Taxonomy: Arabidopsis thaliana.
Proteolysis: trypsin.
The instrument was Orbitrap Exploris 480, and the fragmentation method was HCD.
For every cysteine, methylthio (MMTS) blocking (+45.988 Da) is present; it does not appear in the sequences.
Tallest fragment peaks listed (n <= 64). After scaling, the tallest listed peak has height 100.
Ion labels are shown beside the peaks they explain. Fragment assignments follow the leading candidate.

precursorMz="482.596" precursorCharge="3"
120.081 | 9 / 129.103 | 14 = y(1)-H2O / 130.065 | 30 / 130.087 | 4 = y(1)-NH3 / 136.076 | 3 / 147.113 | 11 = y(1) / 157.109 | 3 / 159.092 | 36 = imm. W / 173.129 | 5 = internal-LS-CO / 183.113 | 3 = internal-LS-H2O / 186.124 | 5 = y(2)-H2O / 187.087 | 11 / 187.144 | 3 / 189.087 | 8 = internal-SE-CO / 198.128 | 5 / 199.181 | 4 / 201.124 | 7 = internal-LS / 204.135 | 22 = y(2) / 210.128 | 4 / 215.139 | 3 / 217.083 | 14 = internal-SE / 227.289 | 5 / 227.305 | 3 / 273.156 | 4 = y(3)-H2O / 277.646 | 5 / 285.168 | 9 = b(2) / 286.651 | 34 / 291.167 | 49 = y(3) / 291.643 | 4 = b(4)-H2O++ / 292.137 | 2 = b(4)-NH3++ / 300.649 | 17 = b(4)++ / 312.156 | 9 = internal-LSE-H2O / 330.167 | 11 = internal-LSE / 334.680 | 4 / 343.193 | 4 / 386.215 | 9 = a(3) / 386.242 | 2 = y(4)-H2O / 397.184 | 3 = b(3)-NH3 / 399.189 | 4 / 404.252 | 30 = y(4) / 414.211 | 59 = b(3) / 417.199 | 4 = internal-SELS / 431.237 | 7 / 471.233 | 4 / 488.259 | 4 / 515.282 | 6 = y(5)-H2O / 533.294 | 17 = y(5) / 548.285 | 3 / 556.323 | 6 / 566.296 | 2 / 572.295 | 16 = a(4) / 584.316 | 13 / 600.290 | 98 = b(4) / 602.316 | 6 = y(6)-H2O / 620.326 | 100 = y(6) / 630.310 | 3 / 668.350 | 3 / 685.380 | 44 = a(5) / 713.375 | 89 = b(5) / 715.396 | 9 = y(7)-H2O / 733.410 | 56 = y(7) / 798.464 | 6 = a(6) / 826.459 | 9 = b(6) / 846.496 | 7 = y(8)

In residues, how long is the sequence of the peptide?
12 residues long.

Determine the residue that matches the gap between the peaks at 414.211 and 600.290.
The interval measures 186.079 and matches tryptophan (W), residue mass 186.079.

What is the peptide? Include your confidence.
1) RQEWLLSELSGK [very strong]